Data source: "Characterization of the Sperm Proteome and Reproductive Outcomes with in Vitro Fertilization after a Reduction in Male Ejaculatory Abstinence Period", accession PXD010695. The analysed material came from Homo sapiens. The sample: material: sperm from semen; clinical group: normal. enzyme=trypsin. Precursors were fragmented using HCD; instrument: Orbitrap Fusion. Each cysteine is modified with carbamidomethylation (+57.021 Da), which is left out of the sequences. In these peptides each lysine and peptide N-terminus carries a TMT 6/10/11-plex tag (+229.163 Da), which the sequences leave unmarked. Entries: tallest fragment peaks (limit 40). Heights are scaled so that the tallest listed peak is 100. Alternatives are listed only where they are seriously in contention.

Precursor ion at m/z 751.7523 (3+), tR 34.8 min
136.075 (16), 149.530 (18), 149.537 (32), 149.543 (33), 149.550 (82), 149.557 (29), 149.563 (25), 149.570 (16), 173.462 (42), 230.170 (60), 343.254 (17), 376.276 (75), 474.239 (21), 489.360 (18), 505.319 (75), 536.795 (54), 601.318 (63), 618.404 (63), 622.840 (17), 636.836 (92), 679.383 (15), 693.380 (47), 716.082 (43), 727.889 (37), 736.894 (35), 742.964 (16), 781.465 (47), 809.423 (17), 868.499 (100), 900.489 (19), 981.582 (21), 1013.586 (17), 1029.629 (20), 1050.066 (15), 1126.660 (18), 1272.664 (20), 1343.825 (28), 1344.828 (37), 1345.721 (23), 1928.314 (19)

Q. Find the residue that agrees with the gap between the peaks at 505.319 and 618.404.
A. The distance between the peaks is 113.085, which fits the residue mass of leucine or isoleucine (L/I), 113.084.

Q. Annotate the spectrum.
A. 136.075 (Y immonium) | 230.170 (intact tag) | 376.276 (y1) | 505.319 (y2) | 536.795 (b7(2+)) | 601.318 (b8(2+)) | 618.404 (y3) | 636.836 (b9(2+)) | 693.380 (b10(2+)) | 727.889 (b11-18(2+)) | 736.894 (b11(2+)) | 781.465 (y4) | 809.423 (b12-18(2+)) | 868.499 (y5) | 981.582 (y6) | 1272.664 (b9)

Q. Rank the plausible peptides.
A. RLPVMMDEALSYLEK
Estimated confidence: 0.99

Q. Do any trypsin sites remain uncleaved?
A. 1: after R1.

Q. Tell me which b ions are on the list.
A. b7, b8, b9, b10 and b11.

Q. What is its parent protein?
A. Dolichyl-phosphate beta-glucosyltransferase (ALG5, Q9Y673), residues 79 to 93.